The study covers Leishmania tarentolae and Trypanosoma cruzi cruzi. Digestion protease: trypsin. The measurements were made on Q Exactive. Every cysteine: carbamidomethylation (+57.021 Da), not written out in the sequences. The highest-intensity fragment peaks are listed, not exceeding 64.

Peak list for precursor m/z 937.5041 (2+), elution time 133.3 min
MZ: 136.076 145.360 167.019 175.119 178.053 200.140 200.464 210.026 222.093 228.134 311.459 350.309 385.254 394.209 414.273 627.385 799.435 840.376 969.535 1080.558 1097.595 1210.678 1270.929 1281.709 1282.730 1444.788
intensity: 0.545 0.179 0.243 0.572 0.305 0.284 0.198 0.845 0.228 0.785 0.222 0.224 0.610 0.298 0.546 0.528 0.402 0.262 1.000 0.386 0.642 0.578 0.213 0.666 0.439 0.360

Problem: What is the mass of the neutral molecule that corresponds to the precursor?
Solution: The neutral mass is 1872.994 Da, from (m/z − 1.00728) × 2.

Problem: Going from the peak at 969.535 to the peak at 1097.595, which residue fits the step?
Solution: Observed difference: 128.060. Matching residue: glutamine (Q). Residue mass: 128.059.

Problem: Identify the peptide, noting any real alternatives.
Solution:
  LNTTYALQGLGDLEPLR (confidence 99%)

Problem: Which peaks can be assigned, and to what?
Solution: 175.119: y1, 385.254: y3, 627.385: y5, 799.435: y7, 969.535: y9, 1097.595: y10, 1210.678: y11, 1281.709: y12, 1444.788: y13, 228.134: b2, 1080.558: y10-NH3, 200.140: a2, 136.076: immonium Y

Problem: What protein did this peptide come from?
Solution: Uncharacterized protein (LtaPh_3654300, A0A640KW84, Leishmania tarentolae), residues 81 to 97.

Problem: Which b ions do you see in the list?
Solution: b2.

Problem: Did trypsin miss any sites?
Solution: No missed sites.

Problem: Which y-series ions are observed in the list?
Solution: y1, y3, y5, y7, y9, y10, y11, y12 and y13.